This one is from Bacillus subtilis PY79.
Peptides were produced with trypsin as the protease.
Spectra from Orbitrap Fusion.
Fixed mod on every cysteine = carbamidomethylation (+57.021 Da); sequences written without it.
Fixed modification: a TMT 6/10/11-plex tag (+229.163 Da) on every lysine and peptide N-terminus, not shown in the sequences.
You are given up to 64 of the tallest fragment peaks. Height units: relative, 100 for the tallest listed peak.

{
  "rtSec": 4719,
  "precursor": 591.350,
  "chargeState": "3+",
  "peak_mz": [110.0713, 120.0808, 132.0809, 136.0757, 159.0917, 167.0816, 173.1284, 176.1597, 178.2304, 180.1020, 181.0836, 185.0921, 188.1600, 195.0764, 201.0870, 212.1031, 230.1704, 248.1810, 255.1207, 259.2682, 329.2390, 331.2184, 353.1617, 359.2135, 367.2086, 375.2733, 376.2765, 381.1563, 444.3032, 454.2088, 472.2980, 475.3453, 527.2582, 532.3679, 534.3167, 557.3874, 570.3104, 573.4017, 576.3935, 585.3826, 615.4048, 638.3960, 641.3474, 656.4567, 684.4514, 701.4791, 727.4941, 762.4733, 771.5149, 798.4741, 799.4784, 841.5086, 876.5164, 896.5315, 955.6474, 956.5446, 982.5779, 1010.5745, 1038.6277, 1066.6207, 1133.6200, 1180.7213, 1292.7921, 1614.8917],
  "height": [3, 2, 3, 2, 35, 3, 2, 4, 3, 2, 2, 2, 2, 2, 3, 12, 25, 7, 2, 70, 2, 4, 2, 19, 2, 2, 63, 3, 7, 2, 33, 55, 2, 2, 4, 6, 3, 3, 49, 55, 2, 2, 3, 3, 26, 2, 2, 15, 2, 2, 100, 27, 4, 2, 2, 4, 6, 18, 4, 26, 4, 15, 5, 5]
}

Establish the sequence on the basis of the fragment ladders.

The neutral mass is 1771.028 Da for the 3+ precursor at m/z 591.350.

y-ion series, C-terminus onward, starting at 19.018 (water plus a proton):
y1 376.2765: +357.2587 = K(+229.16)
y2 475.3453: +99.0688 = V
y3 576.3935: +101.0482 = T
y4 762.4733: +186.0798 = W
y5 876.5164: +114.0431 = N
Spacing between the final y ion and MH+: 895.52 = residues left unassigned

b ladder, read from the N-terminal end, beginning with a proton (1.007):
b1 359.2135: +358.2062 = E with the terminal +229.16
b2 472.2980: +113.0845 = L/I
b3 585.3826: +113.0846 = L/I
b4 684.4514: +99.0688 = V
b5 799.4784: +115.0270 = D
b6 896.5315: +97.0531 = P
b7 1010.5745: +114.0430 = N

The peptide assignment is EILVDPNWTVK, for which the calculated mass is 1771.029 Da. The ladders do not distinguish L from I.

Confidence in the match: 0.99
Annotated peaks: 799.4784 b5, 376.2765 y1, 475.3453 y2, 585.3826 b3, 576.3935 y3, 159.0917 W immonium, 472.2980 b2, 684.4514 b4, 230.1704 whole tag, 359.2135 b1, 1010.5745 b7, 762.4733 y4, 212.1031 internal-PN, 444.3032 a2, 557.3874 a3, 982.5779 a7, 876.5164 y5, 956.5446 y6-NH3, 331.2184 a1, 656.4567 a4, 896.5315 b6